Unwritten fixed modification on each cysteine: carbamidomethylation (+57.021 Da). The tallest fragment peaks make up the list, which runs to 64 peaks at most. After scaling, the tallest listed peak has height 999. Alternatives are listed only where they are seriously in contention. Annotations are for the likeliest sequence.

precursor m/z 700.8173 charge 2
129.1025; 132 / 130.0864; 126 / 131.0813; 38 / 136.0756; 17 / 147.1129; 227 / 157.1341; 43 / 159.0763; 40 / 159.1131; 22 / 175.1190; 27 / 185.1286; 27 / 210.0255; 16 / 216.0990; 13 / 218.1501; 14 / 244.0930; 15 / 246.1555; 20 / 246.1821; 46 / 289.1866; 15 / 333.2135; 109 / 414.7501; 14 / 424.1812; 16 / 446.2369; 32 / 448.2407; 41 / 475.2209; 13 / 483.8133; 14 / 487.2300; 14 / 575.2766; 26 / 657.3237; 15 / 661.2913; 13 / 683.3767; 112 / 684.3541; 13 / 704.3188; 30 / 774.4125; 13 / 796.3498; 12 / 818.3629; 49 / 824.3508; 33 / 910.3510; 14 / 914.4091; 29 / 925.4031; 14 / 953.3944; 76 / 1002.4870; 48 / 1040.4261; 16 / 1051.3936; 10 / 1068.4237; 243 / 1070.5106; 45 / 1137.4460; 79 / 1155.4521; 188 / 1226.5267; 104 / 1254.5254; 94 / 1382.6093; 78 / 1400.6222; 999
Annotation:
y1 +K 147.1129
y2 +V 246.1821
b9 1155.4521
b10 +V 1254.5254
y1-H2O 129.1025
y1-NH3 130.0864
b9-H2O 1137.4460
a10 1226.5267
prec 1400.6222
imm. Y 136.0756
Top candidate: (+43.01)-QDSCWKYSGVK
Probability: 20%
Runners-up: QDSCWK(+43.01)YSGVK (10%)

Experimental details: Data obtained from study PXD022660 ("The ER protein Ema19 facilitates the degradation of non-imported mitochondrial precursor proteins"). Organisms in this study: Chlamydomonas reinhardtii and Saccharomyces cerevisiae. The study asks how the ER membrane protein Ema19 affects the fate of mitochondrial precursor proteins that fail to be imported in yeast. Recorded for this sample: material: cell lysate; medium: full medium with 2% glucose; extract: GFP-Trap co-immunoprecipitation, on-bead tryptic digest. Enzyme: trypsin. Data acquired on Q Exactive HF. Multiply charged fragments may be listed at their singly charged m/z, since the data were charge-deconvoluted.